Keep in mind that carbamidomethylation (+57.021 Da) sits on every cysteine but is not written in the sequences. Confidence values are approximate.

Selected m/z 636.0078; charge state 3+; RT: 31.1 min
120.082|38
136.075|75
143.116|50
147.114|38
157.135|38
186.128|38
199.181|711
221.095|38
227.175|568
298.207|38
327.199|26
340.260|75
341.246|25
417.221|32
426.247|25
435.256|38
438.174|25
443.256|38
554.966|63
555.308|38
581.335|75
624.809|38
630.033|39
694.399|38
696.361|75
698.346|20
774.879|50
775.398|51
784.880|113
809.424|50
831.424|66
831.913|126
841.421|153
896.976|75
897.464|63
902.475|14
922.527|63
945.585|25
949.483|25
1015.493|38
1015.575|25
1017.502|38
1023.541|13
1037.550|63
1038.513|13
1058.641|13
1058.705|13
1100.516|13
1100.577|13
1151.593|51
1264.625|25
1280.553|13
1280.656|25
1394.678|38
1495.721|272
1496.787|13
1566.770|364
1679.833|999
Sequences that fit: {"LIIATNENDILDRFMK": "99%"}
Mods: none
Chemical formula: C84H140N22O26S
Calculated mass: 1905.0030 Da
Precursor mass error: -0.7 ppm
Measured neutral mass: 1905.002 Da
Interpreted peaks:
120.082  F immonium
147.114  y1
199.181  a2
227.175  b2
340.260  b3
696.361  y5
774.879  y13-H2O++
809.424  y6
831.424  y14-H2O++
831.913  y14-NH3++
896.976  y15++
922.527  y7
1037.550  y8
1151.593  y9
1394.678  y11
1495.721  y12
1566.770  y13
1679.833  y14

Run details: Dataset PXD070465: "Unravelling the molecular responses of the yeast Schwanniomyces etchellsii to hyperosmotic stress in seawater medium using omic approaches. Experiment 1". Sample details: organism: Schwanniomyces etchellsii; strain: CECT 11406; material: yeast cells. The protease here was trypsin. The mass spectrometer used for acquisition was TripleTOF 6600+.